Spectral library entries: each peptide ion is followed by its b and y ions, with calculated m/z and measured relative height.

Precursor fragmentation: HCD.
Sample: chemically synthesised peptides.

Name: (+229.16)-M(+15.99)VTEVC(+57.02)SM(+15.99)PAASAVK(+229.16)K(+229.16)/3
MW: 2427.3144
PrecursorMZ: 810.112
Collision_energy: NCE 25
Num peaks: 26
376.276 33 y1
377.206 18 b1
416.805 9 y3 2+
452.323 12 y4 2+
476.274 15 b2
495.839 15 y5 2+
531.358 9 y6 2+
615.403 91 y8 2+
688.920 9 y9 2+
706.364 27 b4
733.534 21 y2
805.433 100 b5
812.452 21 y11 2+
832.602 18 y3
861.986 24 y12 2+
903.639 12 y4
926.507 15 y13 2+
965.463 15 b6
977.031 18 y14 2+
990.671 33 y5
1026.565 24 y15 2+
1027.030 42 b15 2+
1052.495 15 b7
1061.708 24 y6
1199.531 42 b8
1229.798 33 y8

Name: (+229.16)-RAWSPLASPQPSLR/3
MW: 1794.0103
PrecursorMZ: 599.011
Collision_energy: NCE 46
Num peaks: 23
175.119 100 y1
193.639 28 b1 2+
229.158 13 b2 2+
288.203 20 y2
322.198 10 b3 2+
365.714 17 b4 2+
375.235 10 y3
386.271 18 b1
414.240 39 b5 2+
470.782 32 b6 2+
472.288 99 y4
506.301 27 b7 2+
549.817 19 b8 2+
600.346 14 y5
643.388 12 b3
697.399 54 y6
730.420 19 b4
784.431 27 y7
827.473 5 b5
855.468 32 y8
940.557 10 b6
968.552 9 y9
1065.605 10 y10

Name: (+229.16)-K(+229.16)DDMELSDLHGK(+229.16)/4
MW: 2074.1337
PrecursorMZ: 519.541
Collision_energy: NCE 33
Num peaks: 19
285.682 47 y3 2+
342.224 32 y4 2+
351.731 8 b2 2+
376.276 5 y1
399.737 1 y5 2+
409.245 17 b3 2+
433.297 65 y2
474.765 2 b4 2+
499.795 2 y7 2+
539.286 15 b5 2+
548.289 4 b10 3+
567.296 1 b11 3+
570.356 11 y3
595.828 7 b6 2+
629.837 3 y9 2+
639.344 4 b7 2+
687.350 1 y10 2+
696.858 100 b8 2+
753.400 15 b9 2+

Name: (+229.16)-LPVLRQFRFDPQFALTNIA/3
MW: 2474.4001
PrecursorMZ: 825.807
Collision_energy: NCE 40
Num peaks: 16
203.139 5 y2
343.254 30 b1
404.784 3 b5 2+
440.307 1 b2
539.375 5 b3
620.398 5 b8 2+
652.460 3 b4
693.932 4 b9 2+
751.446 100 b10 2+
799.972 2 b11 2+
864.001 4 b12 2+
937.536 4 b13 2+
973.054 5 b14 2+
1029.596 1 b15 2+
1067.084 2 y18 2+
1137.141 4 b17 2+

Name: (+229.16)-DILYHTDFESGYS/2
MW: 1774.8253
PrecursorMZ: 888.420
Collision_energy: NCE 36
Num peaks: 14
269.113 5 y2
345.197 24 b1
458.281 32 b2
486.771 19 b6 2+
544.285 100 b7 2+
571.365 70 b3
617.819 21 b8 2+
682.340 15 b9 2+
725.856 6 b10 2+
734.429 90 b4
754.367 9 b11 2+
871.488 19 b5
972.535 4 b6
1087.562 7 b7

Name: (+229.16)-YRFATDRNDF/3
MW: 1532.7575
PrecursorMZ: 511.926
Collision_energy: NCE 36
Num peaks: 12
166.086 50 y1
275.171 44 b2 2+
281.113 10 y2
393.234 34 b1
492.261 100 b6 2+
551.257 44 y4
570.312 16 b7 2+
666.284 22 y5
767.332 55 y6
838.369 45 y7
983.515 9 b6
985.437 32 y8

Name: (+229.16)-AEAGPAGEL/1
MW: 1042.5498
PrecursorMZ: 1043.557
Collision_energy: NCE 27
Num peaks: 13
301.207 25 b1
318.166 1 y3
430.250 80 b2
486.256 20 y5
501.287 96 b3
543.277 17 y6
558.308 87 b4
614.314 9 y7
655.361 9 b5
726.398 55 b6
743.357 10 y8
783.420 33 b7
912.462 100 b8

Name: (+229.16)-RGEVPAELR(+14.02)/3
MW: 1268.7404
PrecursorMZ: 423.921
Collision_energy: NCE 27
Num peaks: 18
189.135 24 y1
193.639 4 b1 2+
222.150 3 b2 2+
286.671 59 b3 2+
300.179 40 y5 2+
302.219 84 y2
336.206 20 b4 2+
384.732 9 b5 2+
420.250 17 b6 2+
431.261 8 y3
484.772 100 b7 2+
502.298 14 y4
541.314 11 b8 2+
572.335 6 b3
599.351 42 y5
671.404 6 b4
698.420 7 y6
968.536 3 b7

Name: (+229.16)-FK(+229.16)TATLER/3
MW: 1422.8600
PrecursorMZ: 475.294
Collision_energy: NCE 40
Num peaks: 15
175.119 100 y1
304.162 4 y2
367.752 5 b2 2+
377.239 5 b1
417.246 4 y3
418.276 10 b3 2+
453.794 25 b4 2+
504.318 33 b5 2+
518.293 6 y4
524.322 8 y7 2+
560.860 6 b6 2+
589.330 8 y5
625.381 10 b7 2+
690.378 9 y6
1007.629 1 b5